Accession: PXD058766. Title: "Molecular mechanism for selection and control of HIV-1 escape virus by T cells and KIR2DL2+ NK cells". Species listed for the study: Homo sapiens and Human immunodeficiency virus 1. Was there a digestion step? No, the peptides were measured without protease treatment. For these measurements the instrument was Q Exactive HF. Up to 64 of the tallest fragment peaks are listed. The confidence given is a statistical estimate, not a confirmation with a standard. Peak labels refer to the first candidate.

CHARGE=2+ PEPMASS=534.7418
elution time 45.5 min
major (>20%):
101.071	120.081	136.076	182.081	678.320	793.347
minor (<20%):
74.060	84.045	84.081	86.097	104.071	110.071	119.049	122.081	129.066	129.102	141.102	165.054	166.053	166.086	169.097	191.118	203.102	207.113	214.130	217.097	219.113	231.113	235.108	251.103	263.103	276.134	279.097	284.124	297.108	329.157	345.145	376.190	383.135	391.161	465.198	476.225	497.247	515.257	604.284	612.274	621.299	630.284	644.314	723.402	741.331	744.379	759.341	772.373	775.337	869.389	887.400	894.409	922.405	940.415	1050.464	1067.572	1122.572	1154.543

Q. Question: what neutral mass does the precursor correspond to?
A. 1067.469 Da. Working: subtract the proton mass 1.00728 from the m/z, then multiply by 2.

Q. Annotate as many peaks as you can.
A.
182.081,y1 +Y
297.108,y2 +D
465.198,y4 +PA
621.299,y5 +R
678.320,y6 +G
793.347,y7 +D
940.415,y8 +F
129.066,b2 +GA
276.134,b3 +F
391.161,b4 +D
604.284,b6 +GR
772.373,b8 +PA
887.400,b9 +D
279.097,y2-H2O
775.337,y7-H2O
922.405,y8-H2O
869.389,b9-H2O
101.071,a2
744.379,a8
141.102,int(PA-CO)
169.097,int(PA)
191.118,int(AF-CO)
214.130,int(GR)
219.113,int(AF)
235.108,int(FD-CO)
263.103,int(FD)
284.124,int(PAD)
329.157,int(DGR)
476.225,int(FDGR)
120.081,F immonium
136.076,Y immonium

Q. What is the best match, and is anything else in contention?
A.
1. GAFDGRPADY | confident, 99%

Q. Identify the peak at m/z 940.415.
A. The peak at m/z 940.415 is y8: the last 8 residues (FDGRPADY), charge 1+.